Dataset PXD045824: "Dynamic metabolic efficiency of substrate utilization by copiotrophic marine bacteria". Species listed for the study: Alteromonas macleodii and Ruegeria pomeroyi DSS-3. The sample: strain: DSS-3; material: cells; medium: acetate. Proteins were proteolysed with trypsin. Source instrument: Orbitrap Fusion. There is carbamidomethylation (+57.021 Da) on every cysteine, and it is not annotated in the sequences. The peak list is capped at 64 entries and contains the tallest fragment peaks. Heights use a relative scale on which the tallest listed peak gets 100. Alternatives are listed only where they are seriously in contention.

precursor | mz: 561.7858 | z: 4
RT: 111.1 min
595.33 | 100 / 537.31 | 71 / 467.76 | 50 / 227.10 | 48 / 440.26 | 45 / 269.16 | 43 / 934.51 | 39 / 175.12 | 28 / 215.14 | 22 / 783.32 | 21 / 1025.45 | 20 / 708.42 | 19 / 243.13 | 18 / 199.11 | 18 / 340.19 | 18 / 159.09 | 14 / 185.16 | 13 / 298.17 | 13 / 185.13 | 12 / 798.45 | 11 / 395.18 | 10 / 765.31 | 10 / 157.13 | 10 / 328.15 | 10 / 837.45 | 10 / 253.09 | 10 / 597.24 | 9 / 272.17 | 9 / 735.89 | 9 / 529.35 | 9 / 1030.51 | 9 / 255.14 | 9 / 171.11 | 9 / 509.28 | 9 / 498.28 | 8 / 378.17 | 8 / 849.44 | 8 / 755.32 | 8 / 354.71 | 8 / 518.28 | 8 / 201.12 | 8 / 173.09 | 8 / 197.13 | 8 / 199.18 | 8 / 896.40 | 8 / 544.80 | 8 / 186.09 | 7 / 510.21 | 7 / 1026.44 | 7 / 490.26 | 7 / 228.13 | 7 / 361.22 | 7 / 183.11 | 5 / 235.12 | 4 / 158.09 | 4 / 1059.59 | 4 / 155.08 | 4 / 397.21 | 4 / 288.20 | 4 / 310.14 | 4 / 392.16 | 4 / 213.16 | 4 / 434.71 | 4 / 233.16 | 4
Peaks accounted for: 175.12 y1 +R | 361.22 y3 +SV | 498.28 y4 +H | 595.33 y5 +P | 298.17 y5 2+ | 708.42 y6 +I | 354.71 y6 2+ | 837.45 y7 +E | 934.51 y8 +P | 467.76 y8 2+ | 518.28 y9 2+ +T | 395.18 b3 +AWH | 510.21 b4 +D | 597.24 b5 +S | 783.32 b6 +W | 392.16 b6 2+ | 896.40 b7 +I | 1025.45 b8 +E | 158.09 y1-NH3 | 509.28 y9-H2O 2+ | 544.80 y10-H2O 2+ | 765.31 b6-H2O | 755.32 a6 | 155.08 int. AT-H2O | 157.13 int. LA-CO | 171.11 int. TP-CO | 173.09 int. AT | 185.13 int. LA | 199.11 int. TP | 215.14 int. IE-CO | 227.10 int. PE | 235.12 int. PH | 243.13 int. IE | 253.09 int. HD | 310.14 int. TPE-H2O | 328.15 int. TPE | 340.19 int. PEI | 159.09 imm. W
Peptide: AWHDSWIELATPEIPHSVR
How sure: high, 99%
Modifications: none
Theoretical neutral mass: 2243.1124 Da
Precursor mass error: +0.8 ppm
Bond coverage: 14 of 18
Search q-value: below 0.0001
Protein: HAD-superfamily hydrolase, subfamily IA, variant 1 family protein (SPO3822, Q5LLU9)